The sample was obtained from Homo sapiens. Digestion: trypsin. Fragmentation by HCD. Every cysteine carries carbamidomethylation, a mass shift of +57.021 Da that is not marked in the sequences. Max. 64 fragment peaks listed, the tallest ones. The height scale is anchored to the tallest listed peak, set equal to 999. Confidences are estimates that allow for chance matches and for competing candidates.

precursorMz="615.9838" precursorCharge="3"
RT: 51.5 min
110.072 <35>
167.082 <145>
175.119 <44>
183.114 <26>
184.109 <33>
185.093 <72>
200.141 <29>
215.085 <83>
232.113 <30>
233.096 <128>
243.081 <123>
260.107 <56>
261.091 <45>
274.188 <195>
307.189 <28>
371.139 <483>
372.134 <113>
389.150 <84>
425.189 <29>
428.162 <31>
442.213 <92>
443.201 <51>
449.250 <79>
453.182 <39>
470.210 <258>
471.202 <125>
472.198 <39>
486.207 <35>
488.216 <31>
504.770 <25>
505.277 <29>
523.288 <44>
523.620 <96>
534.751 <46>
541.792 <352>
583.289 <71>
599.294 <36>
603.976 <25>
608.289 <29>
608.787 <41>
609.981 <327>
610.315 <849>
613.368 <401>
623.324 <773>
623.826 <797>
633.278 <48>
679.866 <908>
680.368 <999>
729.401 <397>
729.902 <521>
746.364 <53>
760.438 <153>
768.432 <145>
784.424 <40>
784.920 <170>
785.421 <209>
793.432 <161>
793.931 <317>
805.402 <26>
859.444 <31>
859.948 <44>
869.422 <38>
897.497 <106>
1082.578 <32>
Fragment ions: y(1) 175.119, y(2) 274.188, y(5) 613.368, y(5)^2+ 307.189, y(6) 760.438, y(7) 897.497, y(7)^2+ 449.250, y(9) 1082.578, y(9)^2+ 541.792, y(10)^2+ 623.324, y(11)^2+ 679.866, y(12)^2+ 729.401, y(13)^2+ 793.432, b(2) 261.091, b(3) 389.150, b(4) 488.216, y(8)-NH3^2+ 504.770, y(13)-H2O^2+ 784.424, y(13)-NH3^2+ 784.920, b(2)-H2O 243.081, b(3)-H2O 371.139, b(4)-H2O 470.210, b(5)-H2O 583.289, b(9)-H2O^2+ 534.751, b(10)-H2O^2+ 608.289, a(2) 233.096, parent-H2O^3+ 609.981, int MQ-CO 232.113, int MQ 260.107, imm. H 110.072, b(10)-H2O^2+ iso1 608.787, y(10)^2+ iso1 623.826, y(11)^2+ iso1 680.368, y(12)^2+ iso1 729.902, y(13)-NH3^2+ iso1 785.421
Putative IDs:
#1 Q[Deamidated]MQVLYGQHFPIEVR - 0.95
Modified residues: deamidation on Q1 | Molecular formula: C84H128N22O23S | Calculated mass: 1844.9243 Da | Share of listed intensity explained: 75% | Bond coverage: 10 of 14 | From protein: Signal transducer and activator of transcription 5A (STAT5A, P42229) | Measured neutral mass: 1844.930 Da